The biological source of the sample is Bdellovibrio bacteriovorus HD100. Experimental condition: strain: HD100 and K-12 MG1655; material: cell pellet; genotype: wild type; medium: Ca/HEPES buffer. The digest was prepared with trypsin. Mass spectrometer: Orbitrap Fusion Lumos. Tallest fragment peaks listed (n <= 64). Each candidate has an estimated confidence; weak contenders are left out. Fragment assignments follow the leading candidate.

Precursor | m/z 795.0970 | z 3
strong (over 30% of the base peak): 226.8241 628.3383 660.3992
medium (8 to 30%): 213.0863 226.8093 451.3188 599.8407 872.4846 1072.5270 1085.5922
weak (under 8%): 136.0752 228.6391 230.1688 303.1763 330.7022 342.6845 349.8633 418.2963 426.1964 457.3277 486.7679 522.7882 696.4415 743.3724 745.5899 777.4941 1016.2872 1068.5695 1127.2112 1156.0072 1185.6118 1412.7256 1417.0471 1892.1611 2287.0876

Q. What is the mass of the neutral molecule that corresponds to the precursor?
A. 2382.269 Da, the result of (m/z minus 1.00728) times 3.

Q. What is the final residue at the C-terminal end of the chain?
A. Arginine (R)

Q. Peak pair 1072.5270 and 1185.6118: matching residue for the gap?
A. The two peaks differ by 113.0848; this matches leucine or isoleucine (L/I), residue mass 113.0841.

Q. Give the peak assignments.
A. 303.1763 y2; 418.2963 b1; 426.1964 PDVN internal; 628.3383 y5; 660.3992 b3; 743.3724 y6; 872.4846 b5; 1068.5695 b7-NH3; 1072.5270 y9; 1085.5922 b7; 1185.6118 y10; 1412.7256 y12

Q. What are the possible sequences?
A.
1) (+304.21)-LNQPDVNILTVEDPVEQR [confident]

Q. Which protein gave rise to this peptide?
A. protein-secreting ATPase (Bd1596, Q6MMN0), residues 338 to 355.

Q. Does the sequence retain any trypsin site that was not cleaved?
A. There are none.

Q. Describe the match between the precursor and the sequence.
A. The calculated m/z is 795.0978, so the error is -1.0 ppm.